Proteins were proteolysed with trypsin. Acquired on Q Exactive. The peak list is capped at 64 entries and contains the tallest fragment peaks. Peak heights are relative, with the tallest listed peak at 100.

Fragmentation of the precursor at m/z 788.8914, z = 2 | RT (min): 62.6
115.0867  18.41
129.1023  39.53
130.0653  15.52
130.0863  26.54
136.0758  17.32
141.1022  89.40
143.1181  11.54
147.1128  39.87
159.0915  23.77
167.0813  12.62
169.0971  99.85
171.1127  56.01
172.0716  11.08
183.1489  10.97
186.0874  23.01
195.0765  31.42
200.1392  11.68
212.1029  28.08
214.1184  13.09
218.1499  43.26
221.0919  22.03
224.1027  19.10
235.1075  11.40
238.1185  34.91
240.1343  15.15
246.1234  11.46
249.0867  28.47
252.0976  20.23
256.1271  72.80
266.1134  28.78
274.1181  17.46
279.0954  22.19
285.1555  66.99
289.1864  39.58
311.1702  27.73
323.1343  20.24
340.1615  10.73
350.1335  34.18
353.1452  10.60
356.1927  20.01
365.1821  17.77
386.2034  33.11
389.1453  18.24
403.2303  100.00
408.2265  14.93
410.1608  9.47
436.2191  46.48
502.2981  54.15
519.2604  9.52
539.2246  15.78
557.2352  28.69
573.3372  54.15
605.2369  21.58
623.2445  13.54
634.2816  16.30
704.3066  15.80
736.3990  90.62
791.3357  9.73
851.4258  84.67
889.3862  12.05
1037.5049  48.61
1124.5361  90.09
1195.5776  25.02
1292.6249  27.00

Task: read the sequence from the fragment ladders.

The neutral mass calculated from the precursor m/z 788.8914 and charge 2+ is 1575.768 Da.

Beginning at water plus a proton (19.018), read the y ions from the C-terminus:
y1 147.1128: +128.0950 = K
y2 218.1499: +71.0371 = A
y3 289.1864: +71.0365 = A
y4 403.2303: +114.0439 = N
y5 502.2981: +99.0678 = V
y6 573.3372: +71.0391 = A
y7 736.3990: +163.0618 = Y
y8 851.4258: +115.0268 = D
y9 1037.5049: +186.0791 = W
y10 1124.5361: +87.0312 = S
y11 1195.5776: +71.0415 = A
y12 1292.6249: +97.0473 = P
From the last y ion up to MH+: 284.15 = a gap, perhaps Q + R

b ions read from the N-terminal end; the starting point is a proton (1.007):
b2 171.1127: +170.1054 = a gap, perhaps A + V, or G + L/I
b3 285.1555: +114.0428 = N

Result: [gap 170.1054]NPASWDYAVNAAK, incomplete where a mass is shown.

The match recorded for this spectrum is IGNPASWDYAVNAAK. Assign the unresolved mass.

170.1054 = IG (calculated 170.106)
The whole peptide comes to 1575.768 Da, against 1575.768 measured.

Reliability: very strong, 99%
Fragment assignments:
129.1023 → y1-18
130.0863 → y1-17
136.0758 → immonium Y
141.1022 → int(PA-28)
143.1181 → a2
147.1128 → y1
159.0915 → immonium W
169.0971 → int(PA)
171.1127 → b2
172.0716 → int(GN)
186.0874 → int(NA)
200.1392 → y2-18
212.1029 → int(NP)
214.1184 → int(VN)
218.1499 → y2
235.1075 → int(YA)
238.1185 → int(PAS-18)
246.1234 → int(SW-28)
256.1271 → int(PAS)
274.1181 → int(SW)
279.0954 → int(DY)
285.1555 → b3
289.1864 → y3
340.1615 → int(GNPA)
350.1335 → int(DYA)
356.1927 → int(AVNA)
365.1821 → b4-17
386.2034 → y4-17
389.1453 → int(SWD)
403.2303 → y4
436.2191 → b5-17
502.2981 → y5
519.2604 → y9^2
557.2352 → int(PASWD)
573.3372 → y6
736.3990 → y7
851.4258 → y8
1037.5049 → y9
1124.5361 → y10
1195.5776 → y11
1292.6249 → y12